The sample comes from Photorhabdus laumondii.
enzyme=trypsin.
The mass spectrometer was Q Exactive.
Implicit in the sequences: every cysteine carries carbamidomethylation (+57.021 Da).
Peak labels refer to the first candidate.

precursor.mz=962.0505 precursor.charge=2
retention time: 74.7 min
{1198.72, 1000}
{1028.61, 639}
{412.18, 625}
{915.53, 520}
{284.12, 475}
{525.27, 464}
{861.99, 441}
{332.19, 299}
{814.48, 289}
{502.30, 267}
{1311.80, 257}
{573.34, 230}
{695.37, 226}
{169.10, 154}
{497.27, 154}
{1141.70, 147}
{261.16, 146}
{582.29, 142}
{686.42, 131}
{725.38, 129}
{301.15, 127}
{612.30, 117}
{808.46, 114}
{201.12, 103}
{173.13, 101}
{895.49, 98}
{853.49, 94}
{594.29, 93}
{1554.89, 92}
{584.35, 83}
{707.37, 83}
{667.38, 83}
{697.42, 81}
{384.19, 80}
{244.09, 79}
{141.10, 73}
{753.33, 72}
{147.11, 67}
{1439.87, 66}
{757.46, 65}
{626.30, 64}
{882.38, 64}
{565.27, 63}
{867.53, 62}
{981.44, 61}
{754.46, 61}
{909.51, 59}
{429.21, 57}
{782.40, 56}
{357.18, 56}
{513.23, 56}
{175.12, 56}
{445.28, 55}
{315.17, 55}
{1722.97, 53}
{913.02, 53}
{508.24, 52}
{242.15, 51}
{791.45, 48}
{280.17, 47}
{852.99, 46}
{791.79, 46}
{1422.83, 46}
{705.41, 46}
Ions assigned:
147.11,y1 +K
261.16,y2 +N
332.19,y3 +A
445.28,y4 +I
502.30,y5 +G
573.34,y6 +A
686.42,y7 +L
757.46,y8 +A
814.48,y9 +G
915.53,y10 +T
1028.61,y11 +I
1141.70,y12 +I
1198.72,y13 +G
1311.80,y14 +I
1439.87,y15 +Q
1554.89,y16 +D
1722.97,y18 +PA
861.99,y18++
201.12,b2 +VT
612.30,b6
725.38,b7 +I
782.40,b8 +G
895.49,b9 +I
315.17,y3-NH3
1422.83,y15-NH3
852.99,y18-H2O++
853.49,y18-NH3++
280.17,b3-H2O
594.29,b6-H2O
707.37,b7-H2O
173.13,a2
141.10,int(PA-CO)
169.10,int(PA)
242.15,int(QI)
244.09,int(DQ)
284.12,int(PAD)
357.18,int(DQI)
412.18,int(PADQ)
525.27,int(PADQI)
582.29,int(PADQIG)
Proposed sequence: VTPADQIGIITGALAGIANK
Certainty: 99%
Elemental formula: C85H147N23O27 | Precursor error: +1.4 ppm | Matched intensity: 81% | Bonds covered: 17 of 19 | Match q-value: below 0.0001 | Observed mass: 1922.086 Da | Order taken from the database: V1-T2, P3-A4